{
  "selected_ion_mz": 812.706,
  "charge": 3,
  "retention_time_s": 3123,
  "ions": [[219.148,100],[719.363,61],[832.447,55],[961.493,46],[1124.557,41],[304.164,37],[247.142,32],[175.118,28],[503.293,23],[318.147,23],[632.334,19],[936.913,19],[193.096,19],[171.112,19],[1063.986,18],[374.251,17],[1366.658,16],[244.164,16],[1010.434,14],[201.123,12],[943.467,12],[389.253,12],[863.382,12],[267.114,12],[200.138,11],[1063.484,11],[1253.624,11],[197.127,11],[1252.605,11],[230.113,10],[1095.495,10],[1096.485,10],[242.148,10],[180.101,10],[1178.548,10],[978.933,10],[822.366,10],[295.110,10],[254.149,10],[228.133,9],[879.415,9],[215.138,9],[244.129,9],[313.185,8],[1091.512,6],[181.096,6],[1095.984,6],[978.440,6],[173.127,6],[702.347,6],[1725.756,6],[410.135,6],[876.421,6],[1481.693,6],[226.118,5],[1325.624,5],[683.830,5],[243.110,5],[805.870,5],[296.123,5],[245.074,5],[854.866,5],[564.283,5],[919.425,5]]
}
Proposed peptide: FVGLM[+15.9949]FDEDNQYELSEERAK
Confidence: very high, 99%
Chemical formula: C106H158N26O38S
Theoretical neutral mass: 2435.0951 Da
Bonds covered: 16 of 19
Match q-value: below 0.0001
Protein match: Flavodoxin-like domain-containing protein (PTTT1_LOCUS35102, A0A8J9X989)
Species: Phaeodactylum tricornutum
Precursor neutral mass: 2435.096 Da
Order not shown by the fragments: F1-V2, R18-K20
Identified fragments:
y3+	374.251
y4+	503.293
y5+	632.334
y6+	719.363
y7+	832.447
y8+	961.493
y9+	1124.557
y10+	1252.605
y11+	1366.658
y11++	683.830
y12+	1481.693
y13++	805.870
y14+	1725.756
y14++	863.382
y15++	936.913
y16++	1010.434
y18++	1095.495
b2+	247.142
b3+	304.164
b5+	564.283
y2-H2O+	200.138
y2-NH3+	201.123
y6-NH3+	702.347
y14-NH3++	854.866
y16-CH4SO++	978.440
y18-CH4SO++	1063.484
a2+	219.148
internal-GL	171.112
internal-NQ	243.110
internal-DE	245.074
internal-M[+15.9949]F-CO	267.114
internal-M[+15.9949]F	295.110
internal-GLM[+15.9949]	318.147
internal-M[+15.9949]FD	410.135
y16-CH4SO++ iso1	978.933
y18-CH4SO++ iso1	1063.986

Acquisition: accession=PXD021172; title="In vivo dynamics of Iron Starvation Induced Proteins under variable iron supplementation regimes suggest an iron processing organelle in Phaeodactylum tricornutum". Sample source (organism): Phaeodactylum tricornutum. The sample: material: cells. Proteolysis: trypsin. Spectra were acquired on Q Exactive Plus.